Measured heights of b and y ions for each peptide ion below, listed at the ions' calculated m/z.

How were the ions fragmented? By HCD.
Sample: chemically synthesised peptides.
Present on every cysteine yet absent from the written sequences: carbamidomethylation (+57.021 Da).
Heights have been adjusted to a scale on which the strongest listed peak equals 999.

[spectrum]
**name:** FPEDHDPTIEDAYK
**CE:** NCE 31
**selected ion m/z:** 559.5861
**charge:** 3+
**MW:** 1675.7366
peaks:
* 147.113, 240 y1
* 245.128, 90 b2
* 310.176, 220 y2
* 313.632, 80 b5 2+
* 369.687, 40 y6 2+
* 371.146, 280 b6 2+
* 381.213, 270 y3
* 419.672, 40 b7 2+
* 468.737, 569 y8 2+
* 470.196, 70 b8 2+
* 489.198, 40 b4
* 496.240, 230 y4
* 526.251, 10 y9 2+
* 526.738, 20 b9 2+
* 591.259, 10 b10 2+
* 594.780, 120 y10 2+
* 625.283, 500 y5
* 648.773, 60 b11 2+
* 652.294, 130 y11 2+
* 716.815, 190 y12 2+
* 738.367, 450 y6
* 741.284, 340 b6
* 765.341, 999 y13 2+
* 838.337, 10 b7
* 839.415, 290 y7
* 936.467, 699 y8
* 939.384, 80 b8
* 1051.494, 130 y9
* 1052.468, 70 b9
* 1188.553, 30 y10
* 1296.538, 10 b11
* 1303.580, 20 y11
* 1367.575, 20 b12

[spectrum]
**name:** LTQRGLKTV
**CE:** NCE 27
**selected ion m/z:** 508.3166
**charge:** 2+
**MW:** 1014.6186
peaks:
* 118.086, 60 y1
* 215.139, 100 b2
* 219.134, 539 y2
* 347.229, 90 y3
* 399.253, 270 b7 2+
* 401.251, 30 y7 2+
* 449.777, 999 b8 2+
* 451.775, 190 y8 2+
* 556.320, 40 b5
* 669.404, 340 b6
* 797.499, 889 b7
* 801.494, 150 y7
* 902.542, 70 y8

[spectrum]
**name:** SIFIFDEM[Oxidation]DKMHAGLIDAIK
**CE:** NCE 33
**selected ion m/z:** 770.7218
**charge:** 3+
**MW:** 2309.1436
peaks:
* 147.113, 390 y1
* 201.123, 999 b2
* 260.197, 190 y2
* 331.234, 340 y3
* 348.192, 919 b3
* 446.261, 220 y4
* 461.276, 50 b4
* 559.345, 60 y5
* 598.845, 110 y11 2+
* 729.451, 260 y7
* 794.397, 160 y14 2+
* 800.488, 230 y8
* 851.911, 220 y15 2+
* 852.414, 220 b7
* 925.445, 589 y16 2+
* 937.547, 340 y9
* 981.987, 170 y17 2+
* 1055.521, 160 y18 2+
* 1068.587, 180 y10
* 1196.682, 50 y11

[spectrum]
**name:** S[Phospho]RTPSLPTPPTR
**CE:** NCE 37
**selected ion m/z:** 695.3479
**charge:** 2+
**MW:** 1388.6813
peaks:
* 175.119, 430 y1
* 276.167, 20 y2
* 324.107, 30 b2
* 334.690, 30 y6 2+
* 373.219, 60 y3
* 425.154, 20 b3
* 470.272, 390 y4
* 483.274, 80 y9 2+
* 571.320, 60 y5
* 611.849, 999 y11 2+
* 668.373, 869 y6
* 781.457, 120 y7
* 868.489, 130 y8
* 965.541, 719 y9
* 1066.589, 370 y10

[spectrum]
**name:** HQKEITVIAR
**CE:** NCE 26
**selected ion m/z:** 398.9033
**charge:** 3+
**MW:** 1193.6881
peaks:
* 175.119, 135 y1
* 180.124, 21 y3 2+
* 229.658, 42 y4 2+
* 246.156, 229 y2
* 262.135, 94 b4 2+
* 266.125, 125 b2
* 280.182, 31 y5 2+
* 318.677, 219 b5 2+
* 359.240, 999 y3
* 369.201, 104 b6 2+
* 394.220, 62 b3
* 401.245, 42 y7 2+
* 418.735, 83 b7 2+
* 458.309, 759 y4
* 465.293, 31 y8 2+
* 475.277, 21 b8 2+
* 523.262, 125 b4
* 529.322, 125 y9 2+
* 559.356, 759 y5
* 636.346, 114 b5
* 672.440, 94 y6
* 737.394, 94 b6
* 801.483, 42 y7
* 836.462, 21 b7